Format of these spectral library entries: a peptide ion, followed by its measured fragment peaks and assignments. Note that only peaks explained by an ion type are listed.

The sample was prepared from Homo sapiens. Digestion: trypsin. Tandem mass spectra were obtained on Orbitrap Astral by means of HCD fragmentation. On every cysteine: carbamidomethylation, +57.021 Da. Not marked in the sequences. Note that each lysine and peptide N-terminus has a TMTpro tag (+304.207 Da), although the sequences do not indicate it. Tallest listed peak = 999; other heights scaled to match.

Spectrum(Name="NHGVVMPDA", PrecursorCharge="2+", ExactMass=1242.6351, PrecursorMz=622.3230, ms2={356.706: (999, "b4^2"), 302.134: (531, "y3"), 712.406: (388, "b4"), 213.086: (360, "PD internal"), 613.337: (276, "b3"), 406.239: (227, "b5^2"), 811.474: (208, "b5"), 110.071: (200, "imm. H"), 419.256: (145, "b1"), 684.408: (117, "a4"), 556.316: (112, "b2"), 433.176: (103, "y4"), 185.091: (96, "PD-CO internal"), 942.516: (71, "b6"), 783.479: (65, "a5"), 344.128: (55, "MPD internal"), 284.123: (53, "y3-H2O"), 348.195: (52, "b4-NH3^2"), 305.216: (41, "tag ion"), 205.080: (36, "y2"), 256.166: (35, "GVV internal"), 914.515: (30, "a6"), 794.447: (26, "b5-NH3"), 528.319: (22, "a2")})
Estimated probability: 0.99

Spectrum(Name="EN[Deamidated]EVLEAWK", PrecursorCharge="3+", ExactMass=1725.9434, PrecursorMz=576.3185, ms2={451.318: (999, "y1"), 678.324: (761, "b3"), 637.397: (754, "y2"), 777.388: (579, "b4"), 159.092: (441, "imm. W"), 305.213: (237, "tag ion"), 531.272: (211, "b2-H2O"), 1019.526: (204, "b6"), 1090.559: (184, "b7"), 708.435: (123, "y3"), 549.290: (72, "b2")})
Estimated probability: 0.98

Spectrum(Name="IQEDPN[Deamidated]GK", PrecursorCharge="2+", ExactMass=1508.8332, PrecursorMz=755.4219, ms2={720.422: (999, "y4"), 508.341: (885, "y2"), 790.428: (777, "b4"), 418.298: (618, "b1"), 390.303: (323, "a1"), 623.369: (275, "y3"), 305.214: (265, "tag ion"), 546.358: (217, "b2"), 675.400: (141, "b3"), 1002.509: (110, "b6"), 835.441: (78, "y5"), 451.320: (72, "y1"), 647.404: (69, "a3"), 1092.545: (56, "y7"), 373.135: (46, "QED internal"), 1074.542: (45, "y7-H2O"), 964.494: (44, "y6"), 1031.528: (42, "a7"), 1075.521: (41, "y7-NH3"), 887.477: (31, "b5"), 518.360: (24, "a2"), 258.108: (24, "QE internal"), 1059.529: (23, "b7"), 360.713: (21, "y4^2"), 606.340: (20, "y3-NH3")})
Estimated probability: 0.99

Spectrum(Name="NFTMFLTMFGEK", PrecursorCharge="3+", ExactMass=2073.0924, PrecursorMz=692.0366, ms2={798.410: (999, "b4"), 120.080: (981, "imm. F"), 667.371: (591, "b3"), 784.448: (418, "y4"), 637.385: (237, "y3"), 580.373: (225, "y2"), 451.323: (150, "y1"), 1141.625: (130, "b7-H2O"), 566.332: (110, "b2"), 619.381: (103, "y3-H2O"), 419.256: (61, "b1"), 305.216: (54, "tag ion")})
Estimated probability: 0.99